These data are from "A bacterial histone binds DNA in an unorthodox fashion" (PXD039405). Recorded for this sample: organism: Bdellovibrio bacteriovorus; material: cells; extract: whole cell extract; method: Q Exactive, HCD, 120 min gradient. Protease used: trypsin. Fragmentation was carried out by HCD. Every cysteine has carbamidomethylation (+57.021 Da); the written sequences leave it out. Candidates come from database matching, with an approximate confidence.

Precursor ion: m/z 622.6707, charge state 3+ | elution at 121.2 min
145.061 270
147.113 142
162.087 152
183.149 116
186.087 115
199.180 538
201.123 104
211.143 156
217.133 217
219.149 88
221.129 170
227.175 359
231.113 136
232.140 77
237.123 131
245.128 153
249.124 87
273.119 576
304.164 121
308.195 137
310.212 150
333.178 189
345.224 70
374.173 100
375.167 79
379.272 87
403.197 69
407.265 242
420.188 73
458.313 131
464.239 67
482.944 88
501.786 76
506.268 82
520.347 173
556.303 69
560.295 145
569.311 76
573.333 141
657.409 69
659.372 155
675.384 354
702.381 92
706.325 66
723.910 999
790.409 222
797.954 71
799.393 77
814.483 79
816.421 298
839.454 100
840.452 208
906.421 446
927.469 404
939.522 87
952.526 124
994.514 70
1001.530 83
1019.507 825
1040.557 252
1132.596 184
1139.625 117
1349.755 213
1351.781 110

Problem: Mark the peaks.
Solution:
- 147.11: y(1) +K
- 333.18: y(3) +GE
- 659.37: y(6) +VNI
- 790.41: y(7) +M
- 927.47: y(8) +H
- 464.24: y(8)^2
- 1040.56: y(9) +I
- 1139.63: y(10) +V
- 1349.76: y(12) +PI
- 675.38: y(12)^2
- 723.91: y(13)^2 +P
- 145.06: b(2) +SG
- 273.12: b(3) +Q
- 420.19: b(4) +F
- 939.52: b(9)
- 245.13: a(3)
- 308.20: internal-PPI
- 310.21: internal-PIV
- 407.27: internal-PPIV
- 520.35: internal-PPIVI
- 657.41: internal-PPIVIH

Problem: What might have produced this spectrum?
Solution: SGQFPPIVIHMVNIGEK
Match confidence: 0.99

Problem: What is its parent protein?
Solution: General secretion pathway protein F (AZI85_13105, A0A150WBZ2, Bdellovibrio bacteriovorus), residues 328 to 344 (shared; other genes: 2).